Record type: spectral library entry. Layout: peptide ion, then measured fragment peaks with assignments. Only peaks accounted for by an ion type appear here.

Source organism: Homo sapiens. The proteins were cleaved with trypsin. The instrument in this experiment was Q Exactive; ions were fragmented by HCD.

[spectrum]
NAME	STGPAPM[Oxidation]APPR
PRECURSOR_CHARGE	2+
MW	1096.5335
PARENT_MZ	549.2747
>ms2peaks
155.081[16] = int GP
161.092[12] = a2
171.076[6] = b2-H2O
175.119[11] = y1
189.087[6] = b2
226.118[17] = int GPA
228.098[13] = b3-H2O
342.678[100] = y6++
369.224[20] = y3
396.187[6] = b5-H2O
426.723[46] = y8++
440.262[5] = y4
455.234[58] = y9++
540.270[12] = precursor-H2O++
620.351[17] = y6-CH4SO
684.348[86] = y6
755.383[14] = y7
852.440[17] = y8
909.455[21] = y9
Confidence in the match: 95%